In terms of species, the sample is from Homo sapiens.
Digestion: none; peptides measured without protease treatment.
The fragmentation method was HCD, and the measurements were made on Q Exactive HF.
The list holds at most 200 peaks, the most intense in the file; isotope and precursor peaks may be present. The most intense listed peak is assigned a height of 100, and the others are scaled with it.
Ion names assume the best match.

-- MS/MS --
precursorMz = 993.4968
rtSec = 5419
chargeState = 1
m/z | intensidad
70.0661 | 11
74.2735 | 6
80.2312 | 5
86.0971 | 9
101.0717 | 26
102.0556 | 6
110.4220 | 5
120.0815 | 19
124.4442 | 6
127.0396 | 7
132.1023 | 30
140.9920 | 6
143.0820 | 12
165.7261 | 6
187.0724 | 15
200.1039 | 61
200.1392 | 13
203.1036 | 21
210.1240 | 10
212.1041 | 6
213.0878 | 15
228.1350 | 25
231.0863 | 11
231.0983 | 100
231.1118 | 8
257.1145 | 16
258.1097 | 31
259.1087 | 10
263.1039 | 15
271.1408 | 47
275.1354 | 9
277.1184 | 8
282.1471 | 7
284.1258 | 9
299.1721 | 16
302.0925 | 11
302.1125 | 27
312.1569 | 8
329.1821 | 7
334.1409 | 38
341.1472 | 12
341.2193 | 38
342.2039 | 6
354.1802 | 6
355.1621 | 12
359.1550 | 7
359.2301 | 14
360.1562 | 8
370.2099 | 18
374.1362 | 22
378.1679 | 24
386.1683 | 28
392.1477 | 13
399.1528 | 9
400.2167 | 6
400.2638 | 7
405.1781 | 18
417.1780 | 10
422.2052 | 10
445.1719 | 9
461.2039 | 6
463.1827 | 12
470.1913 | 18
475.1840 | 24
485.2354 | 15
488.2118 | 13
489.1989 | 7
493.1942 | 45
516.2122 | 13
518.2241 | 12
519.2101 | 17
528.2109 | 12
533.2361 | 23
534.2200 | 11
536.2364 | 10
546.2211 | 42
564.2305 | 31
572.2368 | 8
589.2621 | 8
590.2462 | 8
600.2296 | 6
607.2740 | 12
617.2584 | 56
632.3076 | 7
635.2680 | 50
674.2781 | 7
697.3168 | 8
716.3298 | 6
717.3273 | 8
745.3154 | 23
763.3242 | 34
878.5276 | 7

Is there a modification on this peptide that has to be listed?
No reportable modification.

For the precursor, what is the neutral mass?
992.490 Da. Working: subtract the proton mass 1.00728 from the m/z, then multiply by 1.

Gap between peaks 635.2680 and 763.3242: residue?
The residue mass of glutamine (Q) is 128.0586, which matches the gap of 128.0562.

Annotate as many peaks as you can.
132.1023 y1
359.2301 y3
231.0983 b2
378.1679 b3
493.1942 b4
564.2305 b5
635.2680 b6
763.3242 b7
341.2193 y3-H2O
475.1840 b4-H2O
546.2211 b5-H2O
617.2584 b6-H2O
745.3154 b7-H2O
203.1036 a2
536.2364 a5
607.2740 a6
258.1097 internal-DAA
271.1408 internal-AAQ
299.1721 internal-AQV
334.1409 internal-FDA
370.2099 internal-AAQV
374.1362 internal-EFD-H2O
386.1683 internal-DAAQ
392.1477 internal-EFD
405.1781 internal-FDAA
463.1827 internal-EFDA
86.0971 Imm-L/I
101.0717 Imm-Q
102.0556 Imm-E
120.0815 Imm-F

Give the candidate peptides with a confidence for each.
TEFDAAQVL
Certainty: 0.99
Other candidates: none found

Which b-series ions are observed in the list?
b2, b3, b4, b5, b6 and b7.

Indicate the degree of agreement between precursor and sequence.
With a calculated m/z of 993.4888, the error comes to +8.1 ppm.